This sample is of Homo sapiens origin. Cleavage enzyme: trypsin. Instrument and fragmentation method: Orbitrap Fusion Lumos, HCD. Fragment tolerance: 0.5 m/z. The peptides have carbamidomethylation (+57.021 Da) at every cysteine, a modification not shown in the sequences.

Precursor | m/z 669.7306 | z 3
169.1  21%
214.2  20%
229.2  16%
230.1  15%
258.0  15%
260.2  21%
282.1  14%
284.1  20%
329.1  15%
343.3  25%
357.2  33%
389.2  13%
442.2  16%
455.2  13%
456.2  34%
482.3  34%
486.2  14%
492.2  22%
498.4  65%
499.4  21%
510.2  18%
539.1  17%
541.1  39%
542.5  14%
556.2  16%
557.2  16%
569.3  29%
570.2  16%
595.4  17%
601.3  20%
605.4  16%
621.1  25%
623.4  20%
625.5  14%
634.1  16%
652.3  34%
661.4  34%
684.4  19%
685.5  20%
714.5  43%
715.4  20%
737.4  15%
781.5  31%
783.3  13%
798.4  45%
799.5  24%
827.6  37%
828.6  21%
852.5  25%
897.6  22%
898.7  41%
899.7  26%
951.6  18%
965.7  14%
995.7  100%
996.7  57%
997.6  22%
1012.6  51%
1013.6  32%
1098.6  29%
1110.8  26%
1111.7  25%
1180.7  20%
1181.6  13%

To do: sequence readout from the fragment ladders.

Precursor m/z = 669.7306, charge = 3+, neutral mass = 2006.170 Da.

In the y series, reading runs from the C-terminus and begins at water plus a proton (19.018):
y2 260.2: +241.2 = perhaps K/Q + L/I (order unknown)
y4 486.2: +226.0 = perhaps E + P, or L/I + L/I (order unknown)
y5 601.3: +115.1 = D
y6 714.5: +113.2 = L/I
y7 827.6: +113.1 = L/I
y8 898.7: +71.1 = A
y9 995.7: +97.0 = P
y10 1110.8: +115.1 = D
From the final y ion to the full peptide (MH+): 896.4 = a gap of unknown composition

b fragments, read from the N-terminus, starting with one proton (1.007):
b ion 357.2: +356.2 = a gap of unknown composition
b ion 456.2: +99.0 = V
b ion 569.3: +113.1 = L/I
b ion 684.4: +115.1 = D
b ion 798.4: +114.0 = N
b ion 897.6: +99.2 = V
b ion 1012.6: +115.0 = D
b ion 1180.7: +168.1 = perhaps A + P (order unknown)

These singly charged ions give only part of the sequence: [356.2]VLDNVDPALLD[226.0][241.2]. I and L are not distinguished.

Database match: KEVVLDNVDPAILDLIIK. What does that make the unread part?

Gap 356.2 -> KEV (356.206)
Gap 226.0 -> LI (226.168)
Gap 241.2 -> IK (241.179)
Whole peptide: calculated 2006.166 Da, measured 2006.170.

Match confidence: near certain, 99%
Matched peaks: 995.7 [y9], 498.4 [y9^2], 996.7 [y9 iso1], 1012.6 [b9], 798.4 [b7], 714.5 [y6], 898.7 [y8], 827.6 [y7], 456.2 [b4], 357.2 [b3], 1013.6 [b9 iso1], 781.5 [b7-NH3], 569.3 [b5], 1110.8 [y10], 899.7 [y8 iso1], 799.5 [b7 iso1], 897.6 [b8], 828.6 [y7 iso1], 260.2 [y2], 601.3 [y5], 715.4 [y6 iso1], 1180.7 [b11], 684.4 [b6], 605.4 [y11^2], 329.1 [a3], 486.2 [y4], 1181.6 [b11 iso1]